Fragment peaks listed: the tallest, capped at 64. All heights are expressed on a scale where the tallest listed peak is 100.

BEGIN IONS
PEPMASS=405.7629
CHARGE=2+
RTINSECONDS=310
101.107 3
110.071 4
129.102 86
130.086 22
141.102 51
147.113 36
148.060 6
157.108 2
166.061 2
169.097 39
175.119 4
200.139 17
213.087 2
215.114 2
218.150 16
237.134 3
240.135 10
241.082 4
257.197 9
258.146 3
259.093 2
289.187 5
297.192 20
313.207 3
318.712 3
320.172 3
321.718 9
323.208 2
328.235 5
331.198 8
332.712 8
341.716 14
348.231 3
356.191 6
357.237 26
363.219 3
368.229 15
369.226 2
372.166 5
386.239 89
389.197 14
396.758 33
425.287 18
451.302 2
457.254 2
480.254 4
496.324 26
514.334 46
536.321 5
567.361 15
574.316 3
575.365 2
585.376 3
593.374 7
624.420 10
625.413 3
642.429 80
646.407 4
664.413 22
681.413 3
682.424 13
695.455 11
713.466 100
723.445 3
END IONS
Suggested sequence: PAKKPAAK
Est. probability: 99%
Next best: -
PTMs: none
Molecular formula: C37H67N11O9
Monoisotopic mass: 809.5123 Da
Explained intensity: 80%
Bonds covered: 7 of 7
Neutral mass: 809.511 Da
Specificity: one end was not made by the enzyme
Ions assigned:
101.107 → immonium K
129.102 → y1-H2O
130.086 → y1-NH3
141.102 → a2
147.113 → y1
169.097 → b2
200.139 → y2-H2O
218.150 → y2
240.135 → internal PAA
257.197 → internal KK
289.187 → y3
297.192 → b3
313.207 → y6-NH3²⁺
321.718 → y6²⁺
328.235 → internal AKK
332.712 → b7²⁺
357.237 → y7²⁺
368.229 → y4-H2O
386.239 → y4
396.758 → precursor-H2O²⁺
425.287 → b4
514.334 → y5
575.365 → b6-H2O
593.374 → b6
642.429 → y6
646.407 → b7-H2O
664.413 → b7
713.466 → y7

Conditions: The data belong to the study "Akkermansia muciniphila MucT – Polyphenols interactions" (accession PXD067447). Organism(s): Akkermansia muciniphila ATCC BAA-835. Enzyme: trypsin. Fragmentation: HCD; instrument: Orbitrap Exploris 480.